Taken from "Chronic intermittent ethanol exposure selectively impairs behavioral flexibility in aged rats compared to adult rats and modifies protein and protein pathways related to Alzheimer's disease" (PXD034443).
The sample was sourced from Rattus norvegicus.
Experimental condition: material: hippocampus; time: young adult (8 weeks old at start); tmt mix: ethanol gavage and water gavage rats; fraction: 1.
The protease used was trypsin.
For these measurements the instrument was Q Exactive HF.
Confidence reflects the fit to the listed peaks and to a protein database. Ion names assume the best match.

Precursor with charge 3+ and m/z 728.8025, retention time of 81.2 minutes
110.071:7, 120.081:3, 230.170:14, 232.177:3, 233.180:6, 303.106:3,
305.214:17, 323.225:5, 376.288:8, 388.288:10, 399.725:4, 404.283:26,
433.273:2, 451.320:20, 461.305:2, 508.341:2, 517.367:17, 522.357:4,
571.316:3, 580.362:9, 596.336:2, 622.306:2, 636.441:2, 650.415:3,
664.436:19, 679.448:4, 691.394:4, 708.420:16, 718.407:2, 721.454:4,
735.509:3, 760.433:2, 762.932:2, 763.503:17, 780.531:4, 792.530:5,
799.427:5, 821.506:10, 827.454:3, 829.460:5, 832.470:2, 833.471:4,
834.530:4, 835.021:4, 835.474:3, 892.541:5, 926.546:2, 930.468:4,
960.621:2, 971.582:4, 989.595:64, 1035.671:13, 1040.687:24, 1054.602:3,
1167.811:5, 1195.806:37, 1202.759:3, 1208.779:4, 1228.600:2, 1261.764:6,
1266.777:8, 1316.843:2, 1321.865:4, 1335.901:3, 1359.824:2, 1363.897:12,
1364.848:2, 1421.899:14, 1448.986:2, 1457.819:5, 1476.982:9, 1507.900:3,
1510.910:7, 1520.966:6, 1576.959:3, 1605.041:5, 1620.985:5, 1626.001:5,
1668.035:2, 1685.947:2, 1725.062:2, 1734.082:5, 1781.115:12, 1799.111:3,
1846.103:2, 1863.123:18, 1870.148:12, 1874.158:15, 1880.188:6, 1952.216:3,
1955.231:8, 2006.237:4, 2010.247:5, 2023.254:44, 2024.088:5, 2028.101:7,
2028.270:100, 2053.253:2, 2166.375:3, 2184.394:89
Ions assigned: 451.320 is y1 +K[TMTpro], 580.362 is y2 +E, 708.420 is y3 +Q, 821.506 is y4 +I, 892.541 is y5 +A, 989.595 is y6 +P, 1421.899 is y7 +K[TMTpro], 1520.966 is y8 +V, 1668.035 is y9 +F, 1781.115 is y10 +I, 404.283 is b1 +[TMTpro]-V, 517.367 is b2 +I, 664.436 is b3 +F, 763.503 is b4 +V, 1195.806 is b5 +K[TMTpro], 1363.897 is b7 +PA, 1476.982 is b8 +I, 1605.041 is b9 +Q, 1734.082 is b10 +E, 691.394 is y3-NH3, 971.582 is y6-H2O, 376.288 is a1, 636.441 is a3, 735.509 is a4, 1167.811 is a5, 1335.901 is a7, 1448.986 is a8, 2184.394 is parent, 679.448 is int. FVK[TMTpro], 792.530 is int. IFVK[TMTpro], 120.081 is F immonium, 305.214 is tag ion
Best candidate: [TMTpro]-VIFVK[TMTpro]PAIQEK[TMTpro]
Reliability: 0.99
Elemental formula: C85[13C]21H177N17[15N]6O24; Protein: MAGUK p55 subfamily member 3 (Mpp3, O88954); Location: 500-510